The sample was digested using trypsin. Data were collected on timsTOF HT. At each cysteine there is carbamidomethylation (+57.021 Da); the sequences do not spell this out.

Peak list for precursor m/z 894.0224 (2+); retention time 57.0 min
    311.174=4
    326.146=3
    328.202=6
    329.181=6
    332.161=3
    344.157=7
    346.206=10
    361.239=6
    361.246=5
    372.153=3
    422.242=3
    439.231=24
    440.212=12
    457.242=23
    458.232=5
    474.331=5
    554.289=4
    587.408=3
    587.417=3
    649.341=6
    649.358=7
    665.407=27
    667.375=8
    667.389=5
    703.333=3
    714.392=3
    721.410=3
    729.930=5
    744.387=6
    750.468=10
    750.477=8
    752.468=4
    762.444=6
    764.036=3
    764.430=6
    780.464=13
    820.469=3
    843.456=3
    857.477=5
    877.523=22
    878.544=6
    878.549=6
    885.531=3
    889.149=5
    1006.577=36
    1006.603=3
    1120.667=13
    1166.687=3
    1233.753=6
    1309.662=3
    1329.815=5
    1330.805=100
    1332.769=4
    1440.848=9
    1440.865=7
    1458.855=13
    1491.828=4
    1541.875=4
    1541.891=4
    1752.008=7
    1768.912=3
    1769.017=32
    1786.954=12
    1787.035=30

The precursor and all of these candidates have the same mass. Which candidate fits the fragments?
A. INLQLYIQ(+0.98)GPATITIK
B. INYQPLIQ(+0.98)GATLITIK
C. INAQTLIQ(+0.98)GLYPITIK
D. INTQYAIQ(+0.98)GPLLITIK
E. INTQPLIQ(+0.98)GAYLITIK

Choice E (INTQPLIQ(+0.98)GAYLITIK).

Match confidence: 0.99
Annotated peaks:
ion	m/z
y12	1330.81
precursor	1787.04
b4-H2O	439.23
b4	457.24
y10	1120.67
b7	780.46
y13	1458.86
b4-NH3	440.21
y13-H2O	1440.85
b6	667.38
y6	750.48
b6-H2O	649.36
internal NTQ	344.16
b3	329.18
y11	1233.75
y8	878.54
b7-H2O	762.44
y4	474.33
y3	361.25
y13^2	729.93
a7	752.47
b3-H2O	311.17
b5	554.29
y14-H2O	1541.89
internal NTQ-H2O	326.15
y5	587.41
y13-NH3^2	721.41